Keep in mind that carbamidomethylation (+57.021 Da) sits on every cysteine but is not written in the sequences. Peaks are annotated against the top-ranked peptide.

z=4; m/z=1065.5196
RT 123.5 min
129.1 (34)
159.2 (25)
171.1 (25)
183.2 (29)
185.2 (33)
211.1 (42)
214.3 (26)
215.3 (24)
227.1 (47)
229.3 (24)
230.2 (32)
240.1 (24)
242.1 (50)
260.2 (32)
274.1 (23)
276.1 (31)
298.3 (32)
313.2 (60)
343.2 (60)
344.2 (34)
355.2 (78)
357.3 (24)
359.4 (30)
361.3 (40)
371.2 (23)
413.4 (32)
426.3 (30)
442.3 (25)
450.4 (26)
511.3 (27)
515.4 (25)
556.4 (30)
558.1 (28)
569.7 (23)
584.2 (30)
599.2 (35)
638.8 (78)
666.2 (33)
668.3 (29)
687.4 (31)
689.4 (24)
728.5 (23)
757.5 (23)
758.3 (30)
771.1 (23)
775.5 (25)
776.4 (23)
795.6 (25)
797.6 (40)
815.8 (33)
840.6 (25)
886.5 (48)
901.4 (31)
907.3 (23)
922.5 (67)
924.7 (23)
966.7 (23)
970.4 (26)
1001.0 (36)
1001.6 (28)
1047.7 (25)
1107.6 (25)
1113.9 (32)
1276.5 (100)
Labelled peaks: 242.1 (b2), 276.1 (y2), 313.2 (b3), 413.4 (y7++), 426.3 (b4), 638.8 (y11++), 795.6 (b14++), 922.5 (y8), 1276.5 (y11)
Match: IQAILQAFEEIFGEGSCHITPVAVESGVPEQPFGSEETR
Confidence: 60%
Next best: anything else, 40%

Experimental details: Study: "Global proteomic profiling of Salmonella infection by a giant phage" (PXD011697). The sample material stems from Salmonella phage SPN3US. The sample: material: cells; medium: M9CA medium with glucose. The peptides come from proteins digested with trypsin. Instrument = Orbitrap Fusion Lumos. Fragment m/z values are accurate only to about 0.5.